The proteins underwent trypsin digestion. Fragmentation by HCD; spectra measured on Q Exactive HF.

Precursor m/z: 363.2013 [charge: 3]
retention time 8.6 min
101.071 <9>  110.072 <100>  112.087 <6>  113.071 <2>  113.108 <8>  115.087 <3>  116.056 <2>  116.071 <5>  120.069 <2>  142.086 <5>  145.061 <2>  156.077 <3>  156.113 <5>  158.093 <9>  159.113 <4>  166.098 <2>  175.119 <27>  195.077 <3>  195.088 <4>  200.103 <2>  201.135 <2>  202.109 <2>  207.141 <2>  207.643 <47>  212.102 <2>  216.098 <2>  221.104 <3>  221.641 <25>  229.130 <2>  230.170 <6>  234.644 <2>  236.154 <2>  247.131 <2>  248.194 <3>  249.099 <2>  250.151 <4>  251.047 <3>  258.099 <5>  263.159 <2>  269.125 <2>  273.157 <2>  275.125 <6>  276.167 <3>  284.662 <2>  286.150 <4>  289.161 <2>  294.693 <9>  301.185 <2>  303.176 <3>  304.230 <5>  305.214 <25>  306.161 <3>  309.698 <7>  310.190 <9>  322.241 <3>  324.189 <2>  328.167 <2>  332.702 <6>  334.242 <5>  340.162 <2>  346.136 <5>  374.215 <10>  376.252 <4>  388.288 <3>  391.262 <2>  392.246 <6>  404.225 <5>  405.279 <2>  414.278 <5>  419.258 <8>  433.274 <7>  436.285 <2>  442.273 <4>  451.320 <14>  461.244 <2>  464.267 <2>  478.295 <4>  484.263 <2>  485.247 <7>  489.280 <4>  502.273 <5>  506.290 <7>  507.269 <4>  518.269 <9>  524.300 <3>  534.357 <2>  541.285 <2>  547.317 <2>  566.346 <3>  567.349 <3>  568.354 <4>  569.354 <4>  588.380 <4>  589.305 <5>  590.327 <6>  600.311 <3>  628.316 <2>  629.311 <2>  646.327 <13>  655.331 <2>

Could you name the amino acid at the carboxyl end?
R, that is, arginine.

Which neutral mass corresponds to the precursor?
Result 1086.582 Da; calc: (m/z − 1.00728) × 3.

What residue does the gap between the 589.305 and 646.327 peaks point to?
The gap equals 57.022 and corresponds to glycine (G), which has a residue mass of 57.021.

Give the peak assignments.
immonium Q: 101.071
immonium H: 110.072
immonium R-NH3: 112.087
y1-NH3: 158.093
y1: 175.119
b1++: 221.641
b2++: 250.151
b3-H2O++: 284.662
y2-NH3: 286.150
y2: 303.176
whole tag: 305.214
y3: 374.215
a1: 414.278
b1: 442.273
y4-H2O: 484.263
y4-NH3: 485.247
y4: 502.273
y5: 589.305
y6-H2O: 628.316
y6: 646.327

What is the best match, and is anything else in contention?
(tmtpro)-HGSQAQR
Chance of being right: 99%
Other contenders: n/a

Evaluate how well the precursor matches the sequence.
Error -3.1 ppm vs. calculated m/z 363.2024.

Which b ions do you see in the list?
b1 and b2.

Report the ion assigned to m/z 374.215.
Ion: y3. m/z: 374.215. Corresponds to the last 3 residues (AQR), charge 1+.

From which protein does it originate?
(thale cress) hypothetical protein (AT9943_LOCUS22569, A0A7G2FHE4), residues 126 to 132 (not unique: other genes encoding it, 2).